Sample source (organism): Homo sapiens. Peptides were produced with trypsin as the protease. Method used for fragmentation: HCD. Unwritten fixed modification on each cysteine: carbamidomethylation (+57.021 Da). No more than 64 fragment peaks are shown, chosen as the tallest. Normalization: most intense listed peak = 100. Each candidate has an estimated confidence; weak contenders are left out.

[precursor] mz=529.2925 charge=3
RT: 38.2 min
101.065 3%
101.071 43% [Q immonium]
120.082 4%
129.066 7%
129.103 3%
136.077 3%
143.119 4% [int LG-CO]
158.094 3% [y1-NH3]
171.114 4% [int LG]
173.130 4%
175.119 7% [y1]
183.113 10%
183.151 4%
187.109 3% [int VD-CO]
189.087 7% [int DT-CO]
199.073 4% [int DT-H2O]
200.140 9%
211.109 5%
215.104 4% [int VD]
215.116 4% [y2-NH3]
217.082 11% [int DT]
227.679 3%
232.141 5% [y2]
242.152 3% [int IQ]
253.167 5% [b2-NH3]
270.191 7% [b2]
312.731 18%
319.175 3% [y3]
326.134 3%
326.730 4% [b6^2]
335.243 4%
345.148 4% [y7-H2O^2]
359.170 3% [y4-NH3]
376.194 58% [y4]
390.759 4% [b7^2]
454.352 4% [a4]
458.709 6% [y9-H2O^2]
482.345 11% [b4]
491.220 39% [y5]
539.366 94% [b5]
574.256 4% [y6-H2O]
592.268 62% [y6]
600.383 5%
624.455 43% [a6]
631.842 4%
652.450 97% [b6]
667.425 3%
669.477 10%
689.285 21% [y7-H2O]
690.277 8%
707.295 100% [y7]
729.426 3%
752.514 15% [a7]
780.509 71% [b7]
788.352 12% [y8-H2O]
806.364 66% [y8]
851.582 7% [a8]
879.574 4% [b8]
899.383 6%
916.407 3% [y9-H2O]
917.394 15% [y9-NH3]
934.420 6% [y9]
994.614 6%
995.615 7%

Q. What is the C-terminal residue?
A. Arginine, R.

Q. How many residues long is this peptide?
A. It has 15 residues.

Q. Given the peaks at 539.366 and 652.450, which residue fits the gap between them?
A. The distance between the peaks is 113.084, which fits the residue mass of leucine or isoleucine (L/I), 113.084.

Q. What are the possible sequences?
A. IRVLGIQVDTDGSGR
Certainty: confident

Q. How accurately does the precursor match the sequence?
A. A theoretical m/z of 529.2934 puts the error at -1.7 ppm.

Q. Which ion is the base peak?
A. The peak at m/z 707.295 is the ion y7, which here means the last 7 residues (DTDGSGR), charge 1+.

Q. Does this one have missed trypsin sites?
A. 1 in total, after R2.